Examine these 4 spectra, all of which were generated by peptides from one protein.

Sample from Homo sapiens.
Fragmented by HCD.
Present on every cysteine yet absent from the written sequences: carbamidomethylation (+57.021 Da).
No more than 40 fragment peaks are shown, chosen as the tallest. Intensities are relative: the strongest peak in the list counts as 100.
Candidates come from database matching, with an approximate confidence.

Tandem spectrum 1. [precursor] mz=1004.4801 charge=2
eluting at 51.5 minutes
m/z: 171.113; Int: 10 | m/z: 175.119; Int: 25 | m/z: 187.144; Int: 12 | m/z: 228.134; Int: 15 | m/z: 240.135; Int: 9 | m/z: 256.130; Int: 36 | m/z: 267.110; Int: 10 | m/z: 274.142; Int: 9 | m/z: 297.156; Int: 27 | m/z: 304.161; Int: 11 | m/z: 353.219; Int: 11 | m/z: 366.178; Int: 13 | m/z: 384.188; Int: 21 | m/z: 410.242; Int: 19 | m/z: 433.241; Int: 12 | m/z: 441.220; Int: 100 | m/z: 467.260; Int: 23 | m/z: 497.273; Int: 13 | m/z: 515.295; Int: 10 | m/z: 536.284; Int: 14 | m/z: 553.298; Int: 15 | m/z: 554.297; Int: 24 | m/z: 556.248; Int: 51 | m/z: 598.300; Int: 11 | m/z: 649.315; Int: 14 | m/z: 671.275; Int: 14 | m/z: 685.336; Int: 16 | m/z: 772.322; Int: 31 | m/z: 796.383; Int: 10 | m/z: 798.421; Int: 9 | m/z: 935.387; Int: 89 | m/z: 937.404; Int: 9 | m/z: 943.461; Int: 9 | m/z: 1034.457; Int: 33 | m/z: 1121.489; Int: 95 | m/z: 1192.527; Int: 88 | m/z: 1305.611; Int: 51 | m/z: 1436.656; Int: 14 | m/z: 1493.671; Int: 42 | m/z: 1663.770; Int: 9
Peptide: SSVAGLGMLASVYTDDHER
Confidence: firm, 99%
Next best: none
Fragment annotation: {"y3": 441.22, "y9": 1121.49, "y7": 935.39, "y10": 1192.53, "y11": 1305.61, "y4": 556.25, "y13": 1493.67, "b3-H2O": 256.13, "y8": 1034.46, "y6": 772.32, "y1": 175.12, "b7-H2O": 554.30, "b5-H2O": 384.19, "b8-H2O": 685.34, "int(VAG)": 228.13, "y5": 671.28, "y12": 1436.66, "b6-H2O": 497.27, "y2": 304.16, "int(HE)": 267.11, "int(VA)": 171.11, "y15": 1663.77, "b3": 274.14, "b9-H2O": 798.42}

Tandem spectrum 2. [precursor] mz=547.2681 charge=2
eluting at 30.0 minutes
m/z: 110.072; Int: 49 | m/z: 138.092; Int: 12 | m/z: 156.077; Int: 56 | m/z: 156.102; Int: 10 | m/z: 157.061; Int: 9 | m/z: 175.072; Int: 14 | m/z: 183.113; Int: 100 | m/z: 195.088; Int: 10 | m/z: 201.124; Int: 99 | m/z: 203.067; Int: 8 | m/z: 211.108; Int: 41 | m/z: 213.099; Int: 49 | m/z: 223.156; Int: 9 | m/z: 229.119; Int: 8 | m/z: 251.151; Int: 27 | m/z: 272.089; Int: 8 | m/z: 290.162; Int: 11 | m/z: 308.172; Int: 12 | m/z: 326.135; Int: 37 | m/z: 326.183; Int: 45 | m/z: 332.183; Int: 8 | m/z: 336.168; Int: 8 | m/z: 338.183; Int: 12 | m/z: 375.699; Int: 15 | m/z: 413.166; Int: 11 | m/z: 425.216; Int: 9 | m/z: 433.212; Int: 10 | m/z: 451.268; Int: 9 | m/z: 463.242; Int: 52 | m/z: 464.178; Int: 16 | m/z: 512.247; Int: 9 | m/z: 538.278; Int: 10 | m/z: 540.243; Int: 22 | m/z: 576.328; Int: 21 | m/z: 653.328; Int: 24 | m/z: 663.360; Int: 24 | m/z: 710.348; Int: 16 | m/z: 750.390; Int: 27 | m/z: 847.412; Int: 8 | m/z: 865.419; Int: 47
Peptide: EVN[Deamidated]SSLHLGH
Confidence: firm, 99%
Next best: none
Fragment annotation: {"a2": 201.12, "y1": 156.08, "y4": 463.24, "y2": 213.10, "immonium H": 110.07, "y8": 865.42, "y3": 326.18, "b2-H2O": 211.11, "b3-H2O": 326.14, "int(LH)": 251.15, "y7": 750.39, "y6": 663.36, "y5": 576.33, "y7^2+": 375.70, "int(SS)": 175.07, "int(SLH)": 338.18, "y3-H2O": 308.17, "b4-H2O": 413.17, "y8^2+": 433.21, "y2-H2O": 195.09, "int(SSLH)": 425.22, "int(SLHL)": 451.27, "int(SS-H2O)": 157.06, "int(LH-CO)": 223.16, "int(N[Deamidated]S)": 203.07, "y8-H2O": 847.41, "y6^2+": 332.18, "b2": 229.12}

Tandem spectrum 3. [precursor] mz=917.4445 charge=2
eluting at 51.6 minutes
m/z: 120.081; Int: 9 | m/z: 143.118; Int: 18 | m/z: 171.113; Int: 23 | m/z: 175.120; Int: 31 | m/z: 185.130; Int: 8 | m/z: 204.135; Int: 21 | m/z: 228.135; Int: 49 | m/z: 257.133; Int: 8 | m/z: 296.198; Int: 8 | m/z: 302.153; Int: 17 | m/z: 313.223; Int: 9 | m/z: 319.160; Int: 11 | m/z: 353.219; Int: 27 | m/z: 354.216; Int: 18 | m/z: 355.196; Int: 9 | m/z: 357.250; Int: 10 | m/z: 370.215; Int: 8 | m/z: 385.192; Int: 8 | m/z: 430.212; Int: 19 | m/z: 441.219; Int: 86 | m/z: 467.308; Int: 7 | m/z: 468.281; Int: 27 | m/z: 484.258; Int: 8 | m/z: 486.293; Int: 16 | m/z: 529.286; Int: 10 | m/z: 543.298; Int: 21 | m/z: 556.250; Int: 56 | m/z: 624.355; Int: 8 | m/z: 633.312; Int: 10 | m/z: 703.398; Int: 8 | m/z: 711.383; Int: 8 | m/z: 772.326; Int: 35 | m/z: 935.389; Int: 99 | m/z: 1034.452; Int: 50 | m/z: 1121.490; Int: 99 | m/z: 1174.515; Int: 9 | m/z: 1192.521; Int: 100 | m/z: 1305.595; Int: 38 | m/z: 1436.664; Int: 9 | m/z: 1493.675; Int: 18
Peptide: VAGLGMLASVYTDDHER
Confidence: firm, 99%
Next best: none
Fragment annotation: {"y10": 1192.52, "y7": 935.39, "y9": 1121.49, "y3": 441.22, "y4": 556.25, "y8": 1034.45, "b3": 228.14, "y11": 1305.60, "y6": 772.33, "y1": 175.12, "b2": 171.11, "y13": 1493.68, "a2": 143.12, "int(LGM)": 302.15, "b6": 529.29, "y10-H2O": 1174.52, "y12": 1436.66, "b7-H2O": 624.36, "int(LA)": 185.13}

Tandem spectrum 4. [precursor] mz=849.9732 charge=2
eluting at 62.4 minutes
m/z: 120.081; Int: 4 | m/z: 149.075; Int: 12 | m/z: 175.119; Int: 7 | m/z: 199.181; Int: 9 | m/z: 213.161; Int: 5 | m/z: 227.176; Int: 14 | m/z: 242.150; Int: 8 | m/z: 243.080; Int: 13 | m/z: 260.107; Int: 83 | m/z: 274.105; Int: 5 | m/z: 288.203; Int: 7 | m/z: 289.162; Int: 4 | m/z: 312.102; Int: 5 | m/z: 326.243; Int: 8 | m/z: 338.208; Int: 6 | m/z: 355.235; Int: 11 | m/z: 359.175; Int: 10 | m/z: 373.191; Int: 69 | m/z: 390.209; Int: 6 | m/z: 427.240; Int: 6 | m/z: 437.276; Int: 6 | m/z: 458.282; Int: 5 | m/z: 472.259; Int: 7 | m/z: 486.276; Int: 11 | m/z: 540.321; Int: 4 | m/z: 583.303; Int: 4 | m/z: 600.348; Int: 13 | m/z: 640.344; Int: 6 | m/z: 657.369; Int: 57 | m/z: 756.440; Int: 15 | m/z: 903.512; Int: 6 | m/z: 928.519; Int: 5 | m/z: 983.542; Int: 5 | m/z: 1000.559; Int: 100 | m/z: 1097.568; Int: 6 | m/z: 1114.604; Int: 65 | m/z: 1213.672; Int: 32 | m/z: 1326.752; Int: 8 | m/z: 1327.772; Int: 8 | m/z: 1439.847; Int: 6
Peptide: MQLLVNPFVGPLTNR
Confidence: firm, 99%
Next best: none
Fragment annotation: {"y9": 1000.56, "b2": 260.11, "b3": 373.19, "y10": 1114.60, "y6": 657.37, "y11": 1213.67, "y7": 756.44, "int(LL)": 227.18, "b2-NH3": 243.08, "y5": 600.35, "int(QLL)": 355.24, "b4": 486.28, "int(NPF)": 359.18, "int(LL-CO)": 199.18, "int(QL)": 242.15, "int(LLV)": 326.24, "y12": 1326.75, "y1": 175.12, "y10-NH3": 1097.57, "y3": 390.21, "y8": 903.51, "y6-NH3": 640.34, "y13": 1439.85, "a4": 458.28, "int(LV)": 213.16, "y9-NH3": 983.54, "immonium F": 120.08, "y2": 289.16}

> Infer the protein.
Chromaffin granule amine transporter (SLC18A1, P54219).

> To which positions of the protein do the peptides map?
EVNSSLHLGH (56-65), MQLLVNPFVGPLTNR (149-163), SSVAGLGMLASVYTDDHER (207-225), VAGLGMLASVYTDDHER (209-225).

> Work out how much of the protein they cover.
Residues covered: 44; residues in the protein: 525; coverage: 8%.